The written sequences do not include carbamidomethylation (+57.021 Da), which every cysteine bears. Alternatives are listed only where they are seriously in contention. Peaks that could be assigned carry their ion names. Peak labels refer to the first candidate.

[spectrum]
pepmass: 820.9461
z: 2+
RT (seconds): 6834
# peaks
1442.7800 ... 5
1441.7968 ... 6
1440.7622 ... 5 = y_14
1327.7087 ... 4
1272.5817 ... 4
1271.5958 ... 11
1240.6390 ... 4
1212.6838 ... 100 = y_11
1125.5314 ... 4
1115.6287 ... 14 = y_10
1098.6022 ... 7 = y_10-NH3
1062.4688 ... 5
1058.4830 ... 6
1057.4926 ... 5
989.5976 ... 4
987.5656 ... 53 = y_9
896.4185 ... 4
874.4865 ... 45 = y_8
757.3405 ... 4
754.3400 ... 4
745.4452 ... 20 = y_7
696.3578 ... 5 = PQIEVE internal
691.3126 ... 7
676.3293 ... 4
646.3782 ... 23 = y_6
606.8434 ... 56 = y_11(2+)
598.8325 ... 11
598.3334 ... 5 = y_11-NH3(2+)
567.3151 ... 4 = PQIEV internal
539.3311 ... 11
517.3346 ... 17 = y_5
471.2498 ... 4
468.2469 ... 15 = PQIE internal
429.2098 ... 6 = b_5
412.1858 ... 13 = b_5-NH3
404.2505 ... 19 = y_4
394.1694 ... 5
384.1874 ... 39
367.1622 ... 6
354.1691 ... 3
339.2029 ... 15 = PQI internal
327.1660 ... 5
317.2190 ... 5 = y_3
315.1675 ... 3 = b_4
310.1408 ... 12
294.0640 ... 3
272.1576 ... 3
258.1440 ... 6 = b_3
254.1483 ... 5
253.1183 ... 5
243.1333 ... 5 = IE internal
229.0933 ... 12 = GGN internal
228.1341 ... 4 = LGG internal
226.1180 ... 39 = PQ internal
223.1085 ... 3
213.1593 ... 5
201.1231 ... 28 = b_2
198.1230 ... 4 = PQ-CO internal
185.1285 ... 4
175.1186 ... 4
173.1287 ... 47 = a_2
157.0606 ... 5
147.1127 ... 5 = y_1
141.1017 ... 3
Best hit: SLGGNPQIEVELSGLK
Posterior probability: 0.99
Mods: none | Molecular formula: C71H121N19O25 | Mass error: -0.3 ppm | Explained intensity: 73% | Bonds covered: 13 of 15 | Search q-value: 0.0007 | Protein match: Uncharacterized protein (B9G79_07195, A0A1Z3N7B4) | Residues: 33-48 | Species: Bdellovibrio bacteriovorus | Precursor neutral mass: 1639.878 Da | Specificity: one end was not made by the enzyme | Order not shown by the fragments: S1-L2, G14-L15

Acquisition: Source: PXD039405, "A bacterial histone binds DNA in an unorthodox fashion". The sample: organism: Bdellovibrio bacteriovorus; material: cells; extract: whole cell extract; method: Q Exactive, HCD, 120 min gradient. Proteins were subjected to digestion with trypsin. Acquired with HCD fragmentation.